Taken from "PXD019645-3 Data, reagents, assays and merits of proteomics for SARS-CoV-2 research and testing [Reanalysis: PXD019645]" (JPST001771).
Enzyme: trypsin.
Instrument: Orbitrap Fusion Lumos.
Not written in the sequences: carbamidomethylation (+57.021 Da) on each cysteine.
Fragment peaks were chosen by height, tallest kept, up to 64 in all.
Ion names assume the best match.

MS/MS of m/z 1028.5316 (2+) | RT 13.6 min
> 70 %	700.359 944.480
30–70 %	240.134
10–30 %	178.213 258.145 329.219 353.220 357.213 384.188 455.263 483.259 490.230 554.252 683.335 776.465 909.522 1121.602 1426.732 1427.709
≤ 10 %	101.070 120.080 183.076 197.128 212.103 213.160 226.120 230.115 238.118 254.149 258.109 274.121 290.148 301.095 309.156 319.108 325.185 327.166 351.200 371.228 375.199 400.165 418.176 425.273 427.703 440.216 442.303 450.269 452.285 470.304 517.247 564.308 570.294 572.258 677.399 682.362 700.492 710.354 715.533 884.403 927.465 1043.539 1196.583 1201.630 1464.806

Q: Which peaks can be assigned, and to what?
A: 375.199 is y3; 490.230 is y4; 700.359 is y6; 944.480 is y8; 1043.539 is y9; 1201.630 is y11; 1426.732 is y13; 258.145 is b3; 357.213 is b4; 470.304 is b5; 682.362 is y6-18; 683.335 is y6-17; 927.465 is y8-17; 240.134 is b3-18; 452.285 is b5-18; 329.219 is a4; 442.303 is a5; 197.128 is internal-VP; 212.103 is internal-QT-18; 213.160 is internal-VL; 226.120 is internal-PQ; 230.115 is internal-QT; 254.149 is internal-GVP; 274.121 is internal-LC; 309.156 is internal-PQT-18; 327.166 is internal-PQT; 384.188 is internal-PQTG; 440.216 is internal-PLDN; 455.263 is internal-PFPL; 483.259 is internal-PQTGV; 570.294 is internal-PFPLD; 101.070 is immonium Q; 120.080 is immonium F

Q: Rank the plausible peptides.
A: GTVVLCPQTGVPFPLDNNK
Reliability: very high
Alternatives: none found

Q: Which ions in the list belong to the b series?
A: b3, b4 and b5.

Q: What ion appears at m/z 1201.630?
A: The signal at m/z 1201.630 is annotated y11: the last 11 residues (TGVPFPLDNNK), charge 1+.

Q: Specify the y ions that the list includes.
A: y3, y4, y6, y8, y9, y11 and y13.

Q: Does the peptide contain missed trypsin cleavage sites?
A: There are none.